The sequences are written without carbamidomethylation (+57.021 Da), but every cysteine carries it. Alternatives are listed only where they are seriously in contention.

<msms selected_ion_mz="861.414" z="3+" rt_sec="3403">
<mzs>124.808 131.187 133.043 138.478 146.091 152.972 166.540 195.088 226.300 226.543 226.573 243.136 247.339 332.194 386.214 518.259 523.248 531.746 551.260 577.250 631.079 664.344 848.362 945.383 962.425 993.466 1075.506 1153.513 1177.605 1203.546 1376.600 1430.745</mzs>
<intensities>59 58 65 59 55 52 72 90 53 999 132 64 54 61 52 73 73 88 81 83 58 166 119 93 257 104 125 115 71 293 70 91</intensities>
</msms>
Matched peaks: {"y3+ +ANK": 332.194, "y5+ +GE": 518.259, "y9+": 962.425, "y10+ +I": 1075.506, "y12+ +GA": 1203.546, "b2+ +GH": 195.088, "b5+ +LEN": 551.260, "b6+ +I": 664.344, "b9+ +SQN": 993.466, "b10+ +C": 1153.513, "b10++": 577.250, "y9-NH3+": 945.383, "internal-LE": 243.136, "immonium C(cam)": 133.043}
Peptide call: GHLENISQNCLIGAINSENGEANK (confidence 0.90)
Mods: only the fixed ones | Elemental formula: C105H172N34O40S | Share of listed intensity explained: 43% | Cleavages seen: 10 of 23 | From protein: Aconitate hydratase, mitochondrial (FOMPIDRAFT_1051810, S8FI30) | Measured neutral mass: 2581.220 Da | Order not shown by the fragments: G1-H2, L3-N5, S7-N9, G13-A14, N16-N19, G20-E21, A22-K24

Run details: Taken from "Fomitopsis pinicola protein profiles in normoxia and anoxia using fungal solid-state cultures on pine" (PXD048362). Species of origin: Fomitopsis pinicola. Protease for the digest: trypsin. The instrument used was Orbitrap Exploris 480.